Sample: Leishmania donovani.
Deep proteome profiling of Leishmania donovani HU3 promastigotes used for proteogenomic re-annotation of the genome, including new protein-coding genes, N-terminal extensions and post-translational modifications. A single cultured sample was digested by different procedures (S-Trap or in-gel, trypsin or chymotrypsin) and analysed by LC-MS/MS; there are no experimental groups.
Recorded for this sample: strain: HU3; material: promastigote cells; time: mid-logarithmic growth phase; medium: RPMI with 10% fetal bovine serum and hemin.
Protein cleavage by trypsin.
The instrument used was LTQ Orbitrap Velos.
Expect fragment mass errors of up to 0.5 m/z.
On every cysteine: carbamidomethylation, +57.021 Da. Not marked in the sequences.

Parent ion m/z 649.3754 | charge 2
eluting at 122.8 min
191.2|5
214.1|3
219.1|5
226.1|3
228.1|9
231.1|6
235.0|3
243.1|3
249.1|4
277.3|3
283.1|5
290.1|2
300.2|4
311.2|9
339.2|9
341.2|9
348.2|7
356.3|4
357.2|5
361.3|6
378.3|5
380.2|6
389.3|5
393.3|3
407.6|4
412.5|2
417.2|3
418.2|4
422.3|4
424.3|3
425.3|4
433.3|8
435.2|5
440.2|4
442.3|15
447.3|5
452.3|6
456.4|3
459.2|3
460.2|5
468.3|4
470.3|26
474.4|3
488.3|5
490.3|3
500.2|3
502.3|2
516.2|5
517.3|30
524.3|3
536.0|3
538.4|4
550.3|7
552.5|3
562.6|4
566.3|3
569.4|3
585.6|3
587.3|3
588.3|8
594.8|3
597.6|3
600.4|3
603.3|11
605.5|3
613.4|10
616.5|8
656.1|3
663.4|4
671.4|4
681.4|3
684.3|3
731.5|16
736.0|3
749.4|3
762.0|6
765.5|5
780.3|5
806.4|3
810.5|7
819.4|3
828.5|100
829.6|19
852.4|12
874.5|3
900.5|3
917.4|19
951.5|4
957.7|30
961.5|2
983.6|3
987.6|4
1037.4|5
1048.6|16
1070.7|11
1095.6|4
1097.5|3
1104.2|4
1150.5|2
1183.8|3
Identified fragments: 389.3 = y3, 488.3 = y4, 587.3 = y5, 731.5 = y7, 828.5 = y8, 957.7 = y9, 1070.7 = y10, 1183.8 = y11, 228.1 = b3, 341.2 = b4, 470.3 = b5, 569.4 = y5-H2O, 452.3 = b5-H2O, 442.3 = a5, 829.6 = y8 13C
Call: GGILEPSGVVEIK
Match confidence: 99%
Alternative assignments: none in contention
Formula: C58H100N14O19
Error: +5.6 ppm
Share of listed intensity explained: 38%
Order not shown by the fragments: S7-G8, E11-K13